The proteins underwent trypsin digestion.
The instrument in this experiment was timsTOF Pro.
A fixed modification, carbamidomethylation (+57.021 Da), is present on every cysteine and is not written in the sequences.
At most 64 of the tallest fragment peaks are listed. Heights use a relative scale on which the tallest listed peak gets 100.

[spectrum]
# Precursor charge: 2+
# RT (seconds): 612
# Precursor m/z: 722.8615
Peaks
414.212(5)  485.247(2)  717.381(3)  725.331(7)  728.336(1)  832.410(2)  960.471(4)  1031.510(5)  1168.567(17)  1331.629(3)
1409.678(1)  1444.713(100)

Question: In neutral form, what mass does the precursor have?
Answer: Subtract 1.00728 from the m/z and multiply the result by 2: 1443.708 Da.

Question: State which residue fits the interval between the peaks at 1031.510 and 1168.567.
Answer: The spacing of 137.057 matches histidine (H), whose residue mass is 137.059.

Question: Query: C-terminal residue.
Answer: Arginine [R].

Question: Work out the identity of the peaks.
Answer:
y_7: 717.38
y_8: 832.41
y_9: 960.47
y_10: 1031.51
y_11: 1168.57
y_12: 1331.63
b_3: 414.21
b_4: 485.25
b_6: 728.34
parent: 1444.71

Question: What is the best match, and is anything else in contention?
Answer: LYHAQDSELAAAR
Certainty: 0.99
Also possible: nothing close

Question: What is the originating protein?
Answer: Acetyltransferase (Amuc_0384, B2UNB1), residues 14 to 26.

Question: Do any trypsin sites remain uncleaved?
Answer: Count: 0.